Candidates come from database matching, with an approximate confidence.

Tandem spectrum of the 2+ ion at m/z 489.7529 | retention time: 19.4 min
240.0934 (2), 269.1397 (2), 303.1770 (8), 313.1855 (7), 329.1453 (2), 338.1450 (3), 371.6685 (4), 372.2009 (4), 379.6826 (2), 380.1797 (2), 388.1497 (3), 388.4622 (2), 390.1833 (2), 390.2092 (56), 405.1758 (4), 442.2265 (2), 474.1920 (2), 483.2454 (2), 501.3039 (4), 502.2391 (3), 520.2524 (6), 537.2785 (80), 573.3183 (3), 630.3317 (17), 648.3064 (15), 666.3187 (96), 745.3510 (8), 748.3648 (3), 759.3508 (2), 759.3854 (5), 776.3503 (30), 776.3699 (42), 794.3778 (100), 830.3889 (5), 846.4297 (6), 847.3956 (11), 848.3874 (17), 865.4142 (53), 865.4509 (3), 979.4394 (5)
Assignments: 303.1770 [y2] | 390.2092 [y3] | 537.2785 [y4] | 269.1397 [y4^2] | 666.3187 [y5] | 794.3778 [y6] | 865.4142 [y7] | 313.1855 [b3] | 442.2265 [b4] | 372.2009 [y3-H2O] | 520.2524 [y4-NH3] | 648.3064 [y5-H2O] | 776.3699 [y6-H2O] | 847.3956 [y7-H2O] | 848.3874 [y7-NH3] | 329.1453 [internal AQE] | 405.1758 [internal QEF]
Rank 1: LAQEFSQR
Assignment confidence: 0.99
Modifications: none | Precursor error: -1.8 ppm | Intensity explained: 81% | Bond coverage: 6 of 7 | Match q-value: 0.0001 | Source protein: DNA topoisomerase 4 subunit A (parC, O54478) | Position in protein: 102-109 | Species: Caulobacter vibrioides | Precursor neutral mass: 977.491 Da | Order taken from the database: Q7-R8

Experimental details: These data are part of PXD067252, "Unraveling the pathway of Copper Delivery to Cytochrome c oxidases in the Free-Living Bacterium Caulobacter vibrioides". Organism: Caulobacter vibrioides NA1000. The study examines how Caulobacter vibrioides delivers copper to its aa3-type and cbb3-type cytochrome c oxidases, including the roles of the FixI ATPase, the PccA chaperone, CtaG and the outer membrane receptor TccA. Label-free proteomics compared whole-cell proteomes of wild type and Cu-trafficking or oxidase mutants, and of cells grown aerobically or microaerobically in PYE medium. Experimental condition: strain: NA1000; material: whole cells. Protease used: trypsin. Acquisition instrument: timsTOF Pro.